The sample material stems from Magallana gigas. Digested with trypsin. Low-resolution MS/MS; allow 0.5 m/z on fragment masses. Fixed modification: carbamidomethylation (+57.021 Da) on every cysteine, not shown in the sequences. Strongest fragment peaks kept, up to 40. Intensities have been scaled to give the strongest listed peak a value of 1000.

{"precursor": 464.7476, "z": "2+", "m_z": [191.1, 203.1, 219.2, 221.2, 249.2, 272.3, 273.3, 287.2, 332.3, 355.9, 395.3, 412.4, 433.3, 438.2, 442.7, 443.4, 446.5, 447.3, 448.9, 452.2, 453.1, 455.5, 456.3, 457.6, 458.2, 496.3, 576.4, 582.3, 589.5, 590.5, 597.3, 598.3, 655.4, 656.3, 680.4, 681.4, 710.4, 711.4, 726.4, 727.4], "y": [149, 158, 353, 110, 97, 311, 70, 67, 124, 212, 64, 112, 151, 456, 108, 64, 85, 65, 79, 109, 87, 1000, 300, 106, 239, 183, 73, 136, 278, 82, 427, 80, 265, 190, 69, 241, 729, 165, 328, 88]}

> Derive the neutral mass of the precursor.
927.481 Da [(m/z − 1.00728) × 2].

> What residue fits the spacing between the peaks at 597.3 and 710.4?
Taking the difference yields 113.1, in agreement with leucine or isoleucine (L/I), residue mass 113.1.

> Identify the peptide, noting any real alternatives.
FALTGHVPS (confident, 99%)

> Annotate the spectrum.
[(455.5, "precursor-18(2+)"), (710.4, "y(7)"), (597.3, "y(6)"), (219.2, "b(2)"), (726.4, "b(7)"), (355.9, "y(7)(2+)"), (496.3, "y(5)"), (711.4, "y(7) iso1"), (203.1, "y(2)"), (433.3, "b(4)"), (191.1, "a(2)"), (332.3, "b(3)"), (412.4, "b(8)(2+)"), (727.4, "b(7) iso1"), (598.3, "y(6) iso1")]

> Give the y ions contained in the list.
y2, y5, y6 and y7.

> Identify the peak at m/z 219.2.
m/z 219.2 represents b(2), namely the first 2 residues (FA), charge 1+.

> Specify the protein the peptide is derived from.
SAM domain-containing protein (A0A8W8MZ98), residues 481 to 489 (not unique: other genes encoding it, 3).

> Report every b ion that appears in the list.
b2, b3, b4, b7 and b8.